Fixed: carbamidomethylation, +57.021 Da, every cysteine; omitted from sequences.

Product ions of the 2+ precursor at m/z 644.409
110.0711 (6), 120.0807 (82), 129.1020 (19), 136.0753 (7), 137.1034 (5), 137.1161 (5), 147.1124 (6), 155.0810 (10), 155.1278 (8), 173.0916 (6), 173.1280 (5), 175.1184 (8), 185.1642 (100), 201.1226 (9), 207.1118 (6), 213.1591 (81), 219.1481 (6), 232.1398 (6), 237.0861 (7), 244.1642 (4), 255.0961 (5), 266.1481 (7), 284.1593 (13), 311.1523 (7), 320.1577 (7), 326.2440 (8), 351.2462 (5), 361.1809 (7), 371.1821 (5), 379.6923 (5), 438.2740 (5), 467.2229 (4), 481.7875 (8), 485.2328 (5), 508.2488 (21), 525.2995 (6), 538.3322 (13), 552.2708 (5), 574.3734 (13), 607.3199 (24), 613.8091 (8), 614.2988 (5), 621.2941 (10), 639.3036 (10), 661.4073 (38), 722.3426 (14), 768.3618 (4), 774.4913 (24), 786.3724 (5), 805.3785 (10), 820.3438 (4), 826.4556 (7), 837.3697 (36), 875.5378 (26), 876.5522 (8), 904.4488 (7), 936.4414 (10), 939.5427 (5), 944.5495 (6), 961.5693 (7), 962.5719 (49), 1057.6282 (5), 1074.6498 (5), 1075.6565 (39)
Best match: LVLSTLSGR(+10)PVK(+8) (very high)
Mods: a heavy SILAC label on R9 and a heavy SILAC label on K12
Cleavages seen: 8 of 11
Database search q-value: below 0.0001
Taxon: Homo sapiens
Peak identities:
110.0711 6 ?
120.0807 82 ?
129.1020 19 ?
136.0753 7 ?
137.1034 5 ?
137.1161 5 y_1-H2O
147.1124 6 ?
155.0810 10 ?
155.1278 8 y_1
173.0916 6 ?
173.1280 5 int LS-CO
175.1184 8 ?
185.1642 100 a_2
201.1226 9 int LS
207.1118 6 ?
213.1591 81 b_2
219.1481 6 ?
232.1398 6 ?
237.0861 7 ?
244.1642 4 ?
255.0961 5 ?
266.1481 7 ?
284.1593 13 ?
311.1523 7 ?
320.1577 7 ?
326.2440 8 b_3
351.2462 5 y_3
361.1809 7 ?
371.1821 5 ?
379.6923 5 ?
438.2740 5 y_8²⁺
467.2229 4 ?
481.7875 8 y_9²⁺
485.2328 5 ?
508.2488 21 ?
525.2995 6 ?
538.3322 13 y_10²⁺
552.2708 5 ?
574.3734 13 y_5
607.3199 24 ?
613.8091 8 ?
614.2988 5 ?
621.2941 10 ?
639.3036 10 ?
661.4073 38 y_6
722.3426 14 ?
768.3618 4 ?
774.4913 24 y_7
786.3724 5 ?
805.3785 10 ?
820.3438 4 ?
826.4556 7 ?
837.3697 36 ?
875.5378 26 y_8
876.5522 8 ?
904.4488 7 ?
936.4414 10 ?
939.5427 5 ?
944.5495 6 y_9-H2O
961.5693 7 ?
962.5719 49 y_9
1057.6282 5 y_10-H2O
1074.6498 5 ?
1075.6565 39 y_10

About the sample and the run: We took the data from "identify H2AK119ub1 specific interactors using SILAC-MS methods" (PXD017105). Biological source: Homo sapiens. Experimental condition: strain: HEK293T; material: nuclear extract pull-down; extract: mononucleosome pull-down, in-gel digest; bait: H2AK119ub1 mononucleosome and unmodified H2A mononucleosome mixed. Proteolytic enzyme: trypsin. MS instrument: Q Exactive | fragmentation: HCD.